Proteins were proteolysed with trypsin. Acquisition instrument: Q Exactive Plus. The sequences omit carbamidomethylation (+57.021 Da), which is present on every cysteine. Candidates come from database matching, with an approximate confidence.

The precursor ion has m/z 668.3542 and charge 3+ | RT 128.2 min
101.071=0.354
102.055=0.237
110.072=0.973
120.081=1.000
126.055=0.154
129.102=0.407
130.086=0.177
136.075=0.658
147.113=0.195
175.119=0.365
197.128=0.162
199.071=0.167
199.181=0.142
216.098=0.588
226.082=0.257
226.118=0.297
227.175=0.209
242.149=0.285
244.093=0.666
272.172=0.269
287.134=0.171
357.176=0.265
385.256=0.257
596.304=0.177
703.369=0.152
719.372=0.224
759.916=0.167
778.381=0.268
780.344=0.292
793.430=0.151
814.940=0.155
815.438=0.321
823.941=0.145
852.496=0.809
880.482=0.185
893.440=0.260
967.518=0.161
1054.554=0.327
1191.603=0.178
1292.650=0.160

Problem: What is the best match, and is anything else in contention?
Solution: NEIQLLTHSDPQELLPR 0.99

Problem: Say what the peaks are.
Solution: H immonium (110.072), y7 (852.496), b2 (244.093), a2 (216.098), y1 (175.119), Q immonium (101.071), y9 (1054.554), y14-17^2+ (815.438), int. PQ (226.118), int. IQ (242.149), y2 (272.172), b3 (357.176), b2-18 (226.082), y3 (385.256), E immonium (102.055), int. LL (227.175), y15^2+ (880.482), y10 (1191.603), y10^2+ (596.304), y13^2+ (759.916), y8 (967.518), y11 (1292.650), y14-18^2+ (814.940), y12^2+ (703.369), y14^2+ (823.941), int. LL-28 (199.181)

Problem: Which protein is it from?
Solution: GCS light chain (5566585, A0A1S4EWT7), residues 216 to 232 (not unique: other genes encoding it, 1).